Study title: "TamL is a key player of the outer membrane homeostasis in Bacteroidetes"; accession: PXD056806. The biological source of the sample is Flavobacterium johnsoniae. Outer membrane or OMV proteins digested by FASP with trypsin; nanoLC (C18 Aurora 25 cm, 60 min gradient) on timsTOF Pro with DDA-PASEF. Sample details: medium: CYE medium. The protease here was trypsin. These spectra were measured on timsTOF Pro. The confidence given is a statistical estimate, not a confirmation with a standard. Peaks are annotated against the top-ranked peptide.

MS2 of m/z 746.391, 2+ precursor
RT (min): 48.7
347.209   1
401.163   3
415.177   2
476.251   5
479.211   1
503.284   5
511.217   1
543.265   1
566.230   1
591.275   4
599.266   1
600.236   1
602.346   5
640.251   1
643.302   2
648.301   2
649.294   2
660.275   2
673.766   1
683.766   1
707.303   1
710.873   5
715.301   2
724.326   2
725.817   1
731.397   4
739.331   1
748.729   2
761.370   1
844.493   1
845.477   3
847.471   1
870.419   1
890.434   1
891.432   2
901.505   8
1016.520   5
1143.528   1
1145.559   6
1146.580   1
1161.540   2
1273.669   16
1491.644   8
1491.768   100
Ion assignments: y5 503.284 | y6 602.346 | y7 731.397 | y8 844.493 | y9 901.505 | y10 1016.520 | y11 1145.559 | y12 1273.669 | y13++ 710.873 | b3 347.209 | b4 476.251 | b5 591.275 | b6 648.301 | b7 761.370 | b8 890.434 | b11 1161.540 | b11-H2O 1143.528 | precursor 1491.768
Proposed sequence: AFKEN[Deamidated]GIEVGDIAK
Confidence: 99%
PTMs: deamidation on N5
Molecular formula: C66H106N16O23
Matched intensity: 79%
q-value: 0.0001
Protein's organism: Flavobacterium johnsoniae